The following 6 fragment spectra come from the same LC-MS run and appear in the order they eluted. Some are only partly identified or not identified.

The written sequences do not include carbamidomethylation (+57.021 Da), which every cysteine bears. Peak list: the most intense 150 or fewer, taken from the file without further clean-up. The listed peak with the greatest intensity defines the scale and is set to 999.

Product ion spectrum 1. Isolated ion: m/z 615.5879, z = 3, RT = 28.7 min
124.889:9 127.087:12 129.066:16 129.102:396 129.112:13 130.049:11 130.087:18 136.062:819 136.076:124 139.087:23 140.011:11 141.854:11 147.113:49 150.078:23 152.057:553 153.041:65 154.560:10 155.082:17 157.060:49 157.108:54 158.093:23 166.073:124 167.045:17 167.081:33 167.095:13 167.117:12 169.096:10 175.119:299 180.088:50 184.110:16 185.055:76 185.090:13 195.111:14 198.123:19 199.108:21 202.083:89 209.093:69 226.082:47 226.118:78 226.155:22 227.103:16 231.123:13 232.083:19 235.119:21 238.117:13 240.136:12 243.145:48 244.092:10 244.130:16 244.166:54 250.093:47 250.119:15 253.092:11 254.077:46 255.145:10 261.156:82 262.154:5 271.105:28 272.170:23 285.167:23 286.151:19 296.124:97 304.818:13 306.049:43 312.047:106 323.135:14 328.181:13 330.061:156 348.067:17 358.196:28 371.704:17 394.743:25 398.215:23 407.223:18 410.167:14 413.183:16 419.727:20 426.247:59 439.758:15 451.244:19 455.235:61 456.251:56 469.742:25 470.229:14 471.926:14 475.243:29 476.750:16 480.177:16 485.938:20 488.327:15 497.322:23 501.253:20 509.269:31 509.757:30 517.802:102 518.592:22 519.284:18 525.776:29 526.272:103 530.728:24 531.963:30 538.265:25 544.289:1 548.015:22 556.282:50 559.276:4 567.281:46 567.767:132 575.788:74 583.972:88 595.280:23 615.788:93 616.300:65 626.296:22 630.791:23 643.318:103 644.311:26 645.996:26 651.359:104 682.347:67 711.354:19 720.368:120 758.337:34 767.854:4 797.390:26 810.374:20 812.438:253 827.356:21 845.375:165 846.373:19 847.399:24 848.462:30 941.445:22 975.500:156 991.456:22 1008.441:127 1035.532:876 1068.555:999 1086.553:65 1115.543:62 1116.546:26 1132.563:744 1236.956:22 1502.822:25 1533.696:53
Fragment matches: 129.102 y1-H2O | 130.087 y1-NH3 | 136.076 Y immonium | 147.113 y1 | 185.055 b2-NH3 | 202.083 b2 | 243.145 y2-H2O | 244.130 y2-NH3 | 261.156 y2 | 271.105 b3-H3PO4 | 398.215 y3 | 455.235 y4 | 556.282 y5 | 626.296 y6-NH3 | 643.318 y6 | 758.337 y7 | 845.375 y8 | 846.373 y8 isotope | 1008.441 y9
Rank 1: SNS(ph)PENKYSDSTGHNK
Conf.: 90%
Matched intensity: 15%
Protein's organism: Mus musculus
Stretches of unproven order: S1-N2, S3-K7

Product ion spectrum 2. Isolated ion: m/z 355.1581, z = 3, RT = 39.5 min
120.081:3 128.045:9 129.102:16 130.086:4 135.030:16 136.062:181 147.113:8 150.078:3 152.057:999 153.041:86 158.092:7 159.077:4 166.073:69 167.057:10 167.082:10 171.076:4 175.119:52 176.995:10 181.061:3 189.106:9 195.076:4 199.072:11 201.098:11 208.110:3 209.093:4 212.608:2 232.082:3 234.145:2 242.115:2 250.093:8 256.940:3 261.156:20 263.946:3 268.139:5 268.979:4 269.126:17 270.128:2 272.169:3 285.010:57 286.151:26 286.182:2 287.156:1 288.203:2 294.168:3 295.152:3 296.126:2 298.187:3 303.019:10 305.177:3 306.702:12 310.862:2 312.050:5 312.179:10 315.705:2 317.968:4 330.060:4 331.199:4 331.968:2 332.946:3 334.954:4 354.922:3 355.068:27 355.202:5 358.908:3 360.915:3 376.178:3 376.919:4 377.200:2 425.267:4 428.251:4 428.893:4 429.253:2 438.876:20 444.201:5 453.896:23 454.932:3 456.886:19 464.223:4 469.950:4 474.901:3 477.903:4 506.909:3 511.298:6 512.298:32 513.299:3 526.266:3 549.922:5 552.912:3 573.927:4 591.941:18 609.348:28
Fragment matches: 158.092 y1-NH3 | 159.077 b2 | 175.119 y1 | 294.168 y2-H2O | 295.152 y2-NH3 | 305.177 y5++ | 312.179 y2 | 425.267 y3 | 444.201 y7-H2O++ | 512.298 y4 | 513.299 y4 isotope | 609.348 y5
Rank 1: SAS(ph)EPSLHR
Conf.: 50%
Close rivals: S(ph)ASEPSLHR 40%

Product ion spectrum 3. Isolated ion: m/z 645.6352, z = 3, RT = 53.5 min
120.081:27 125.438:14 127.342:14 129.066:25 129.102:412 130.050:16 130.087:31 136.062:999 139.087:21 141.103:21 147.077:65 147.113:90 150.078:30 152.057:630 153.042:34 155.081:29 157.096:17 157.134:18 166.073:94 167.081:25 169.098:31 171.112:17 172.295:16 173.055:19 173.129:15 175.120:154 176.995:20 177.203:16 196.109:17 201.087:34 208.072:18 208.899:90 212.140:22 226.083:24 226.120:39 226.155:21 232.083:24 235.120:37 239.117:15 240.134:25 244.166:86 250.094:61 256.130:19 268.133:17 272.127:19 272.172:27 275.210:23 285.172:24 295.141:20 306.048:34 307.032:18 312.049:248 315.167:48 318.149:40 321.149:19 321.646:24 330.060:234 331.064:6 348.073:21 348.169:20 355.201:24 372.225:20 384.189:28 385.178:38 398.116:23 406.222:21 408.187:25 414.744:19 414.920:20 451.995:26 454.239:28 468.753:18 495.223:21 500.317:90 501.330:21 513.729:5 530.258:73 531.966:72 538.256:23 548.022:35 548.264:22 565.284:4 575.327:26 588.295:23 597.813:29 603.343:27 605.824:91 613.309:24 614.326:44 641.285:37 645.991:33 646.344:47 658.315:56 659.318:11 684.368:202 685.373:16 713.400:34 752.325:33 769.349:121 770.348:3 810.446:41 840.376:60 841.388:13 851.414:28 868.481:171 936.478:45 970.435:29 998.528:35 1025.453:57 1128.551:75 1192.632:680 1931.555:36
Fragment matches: 129.102 y1-H2O | 130.087 y1-NH3 | 147.113 y1 | 275.210 y2 | 285.172 y5-H3PO4++ | 321.149 b6++ | 384.189 b4 | 385.178 b7++ | 495.223 b5-H2O | 500.317 y4 | 548.264 y9++ | 641.285 b6 | 684.368 y6-H3PO4 | 685.373 y6-H3PO4 isotope | 752.325 b7-NH3 | 769.349 b7 | 770.348 b7 isotope | 840.376 b8 | 868.481 y8-H3PO4
Rank 1: (pyro)-QGKSEQQAEALDS(ph)PQKK
Conf.: 90%
Matched intensity: 20%
Protein's organism: Mus musculus
Stretches of unproven order: Q1-S4, E5-Q6, E9-S13, P14-Q15

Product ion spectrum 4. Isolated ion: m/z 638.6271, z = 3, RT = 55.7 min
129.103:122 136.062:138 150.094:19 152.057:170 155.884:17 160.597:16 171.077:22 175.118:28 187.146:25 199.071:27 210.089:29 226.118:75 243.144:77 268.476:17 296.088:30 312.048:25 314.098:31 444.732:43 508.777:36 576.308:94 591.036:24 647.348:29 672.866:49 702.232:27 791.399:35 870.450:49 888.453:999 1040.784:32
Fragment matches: 175.118 y1 | 243.144 int NK | 444.732 y10++ | 508.777 y11++ | 576.308 y6 | 647.348 y7 | 672.866 y14++ | 791.399 y9 | 870.450 y10-H2O | 888.453 y10
Rank 1: ASS(ph)EDTLNKPGSASSGVAR
Conf.: 45%
Close rivals: AS(ph)SEDTLNKPGSASSGVAR 45%
Protein's organism: Mus musculus

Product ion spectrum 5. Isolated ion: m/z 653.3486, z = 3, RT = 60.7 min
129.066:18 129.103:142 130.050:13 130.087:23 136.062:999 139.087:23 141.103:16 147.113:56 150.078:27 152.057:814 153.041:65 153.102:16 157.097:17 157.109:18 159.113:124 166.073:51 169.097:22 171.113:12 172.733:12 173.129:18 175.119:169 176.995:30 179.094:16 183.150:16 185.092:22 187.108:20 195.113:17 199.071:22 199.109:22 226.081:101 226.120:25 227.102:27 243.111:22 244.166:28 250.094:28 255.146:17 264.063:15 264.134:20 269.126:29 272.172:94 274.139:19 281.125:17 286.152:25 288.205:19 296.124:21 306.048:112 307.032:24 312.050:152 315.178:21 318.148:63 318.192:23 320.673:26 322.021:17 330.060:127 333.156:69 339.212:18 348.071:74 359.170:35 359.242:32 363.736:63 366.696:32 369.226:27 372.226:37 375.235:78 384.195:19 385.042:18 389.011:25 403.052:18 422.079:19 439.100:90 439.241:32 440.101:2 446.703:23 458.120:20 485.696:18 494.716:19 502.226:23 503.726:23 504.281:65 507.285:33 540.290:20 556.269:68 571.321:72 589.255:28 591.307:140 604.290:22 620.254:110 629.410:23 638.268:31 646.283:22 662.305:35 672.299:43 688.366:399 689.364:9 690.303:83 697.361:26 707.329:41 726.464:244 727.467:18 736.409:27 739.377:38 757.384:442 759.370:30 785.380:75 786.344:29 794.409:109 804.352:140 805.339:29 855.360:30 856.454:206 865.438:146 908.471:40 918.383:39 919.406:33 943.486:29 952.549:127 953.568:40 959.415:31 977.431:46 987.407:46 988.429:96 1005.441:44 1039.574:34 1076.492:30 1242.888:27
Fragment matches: 157.109 y1-H2O | 175.119 y1 | 255.146 y2-NH3 | 272.172 y2 | 363.736 y6++ | 439.241 b4-H3PO4 | 540.290 b5-H3PO4 | 620.254 b5-H2O | 629.410 y5 | 638.268 b5 | 707.329 b13-NH3++ | 726.464 y6 | 727.467 y6 isotope | 952.549 y8
Rank 1: RNS(ph)VTPLASPEPTKKPR
Conf.: 75%
Close rivals: RNSVT(ph)PLASPEPTKKPR 15%
Protein's organism: Mus musculus

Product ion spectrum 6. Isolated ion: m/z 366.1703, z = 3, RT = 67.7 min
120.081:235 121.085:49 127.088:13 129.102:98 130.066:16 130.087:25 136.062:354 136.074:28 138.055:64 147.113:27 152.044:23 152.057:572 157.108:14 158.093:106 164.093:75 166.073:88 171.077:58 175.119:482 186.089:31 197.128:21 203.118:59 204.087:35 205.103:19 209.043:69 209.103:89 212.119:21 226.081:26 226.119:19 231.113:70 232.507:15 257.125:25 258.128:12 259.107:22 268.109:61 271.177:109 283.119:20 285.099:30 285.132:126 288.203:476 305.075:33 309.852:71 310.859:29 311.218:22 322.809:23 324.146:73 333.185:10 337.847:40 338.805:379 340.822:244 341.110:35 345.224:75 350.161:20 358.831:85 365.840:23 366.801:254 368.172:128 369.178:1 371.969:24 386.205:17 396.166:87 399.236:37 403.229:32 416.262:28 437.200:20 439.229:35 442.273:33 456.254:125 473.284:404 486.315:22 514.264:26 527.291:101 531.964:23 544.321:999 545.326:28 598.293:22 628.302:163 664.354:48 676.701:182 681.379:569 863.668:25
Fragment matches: 120.081 F immonium | 121.085 F immonium isotope | 157.108 y1-H2O | 158.093 y1-NH3 | 171.077 b2-H3PO4 | 175.119 y1 | 186.089 int GQ | 209.103 int HA | 257.125 int AGQ | 271.177 y2-NH3 | 285.132 int FH | 288.203 y2 | 399.236 y3-NH3 | 416.262 y3 | 456.254 y4-NH3 | 473.284 y4 | 527.291 y5-NH3 | 544.321 y5 | 545.326 y5 isotope | 664.354 y6-NH3 | 681.379 y6
Rank 1: S(ph)TFHAGQLR
Conf.: 75%
Close rivals: ST(ph)FHAGQLR 20%
Protein's organism: Mus musculus

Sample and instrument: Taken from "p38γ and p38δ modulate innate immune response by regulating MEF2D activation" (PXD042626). The sample was obtained from Mus musculus. The study asks which substrates the alternative p38 kinases p38γ and p38δ phosphorylate in LPS-stimulated macrophages, using mice expressing kinase-inactive p38γ and lacking p38δ (KIKO), double knockout mice and wild type. Peritoneal macrophages, unstimulated or LPS-stimulated, were compared by phosphoproteomics in triplicate. Peptides were produced with trypsin as the protease. Spectrometer: Q Exactive HF.